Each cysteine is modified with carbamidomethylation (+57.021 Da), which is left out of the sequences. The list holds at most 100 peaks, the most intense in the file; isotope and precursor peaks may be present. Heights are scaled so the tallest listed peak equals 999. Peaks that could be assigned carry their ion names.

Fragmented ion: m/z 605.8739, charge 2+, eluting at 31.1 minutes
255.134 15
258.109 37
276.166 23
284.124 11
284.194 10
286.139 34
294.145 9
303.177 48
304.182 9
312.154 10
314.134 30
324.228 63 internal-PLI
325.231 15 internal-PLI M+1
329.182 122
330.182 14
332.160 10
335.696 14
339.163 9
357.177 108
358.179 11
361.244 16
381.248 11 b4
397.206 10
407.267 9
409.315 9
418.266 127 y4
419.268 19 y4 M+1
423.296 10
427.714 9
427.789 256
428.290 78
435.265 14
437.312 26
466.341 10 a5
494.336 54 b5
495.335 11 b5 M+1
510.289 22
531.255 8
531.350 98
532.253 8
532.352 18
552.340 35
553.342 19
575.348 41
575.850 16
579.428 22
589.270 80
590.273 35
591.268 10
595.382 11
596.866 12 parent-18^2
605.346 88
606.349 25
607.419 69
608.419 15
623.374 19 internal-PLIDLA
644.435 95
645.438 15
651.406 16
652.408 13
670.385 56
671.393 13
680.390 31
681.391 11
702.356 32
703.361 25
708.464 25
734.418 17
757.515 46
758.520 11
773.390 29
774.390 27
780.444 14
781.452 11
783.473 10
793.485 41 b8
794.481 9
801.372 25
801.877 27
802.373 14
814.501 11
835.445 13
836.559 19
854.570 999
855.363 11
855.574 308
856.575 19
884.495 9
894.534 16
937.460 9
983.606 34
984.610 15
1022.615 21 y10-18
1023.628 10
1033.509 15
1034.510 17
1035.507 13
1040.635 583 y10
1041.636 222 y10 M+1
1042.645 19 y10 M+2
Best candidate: IGPLIDLASALK
Match confidence: fairly high, 85%
Elemental formula: C56H99N13O16; Precursor mass error: -0.0 ppm; Matched intensity: 25%; From protein: Uncharacterized protein (BHS09_18770, A0AAE6KT47); Residues: 45-56; Species: Myxococcus xanthus
Probable co-eluting peptide: VEPLLVEPYALGNDQR/3 at m/z 604.99, with 303.18 y2 | 552.34 b5 | 589.27 y5 | 651.41 b6 | 702.36 y6 | 773.39 y7 | 1033.51 y9

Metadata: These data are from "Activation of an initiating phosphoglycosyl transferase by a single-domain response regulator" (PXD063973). This one is from Myxococcus xanthus DK 1622. Sample conditions: strain: DK1622 background; material: cells. The proteins were cleaved with trypsin. Run on Orbitrap Exploris 480, fragmented with HCD.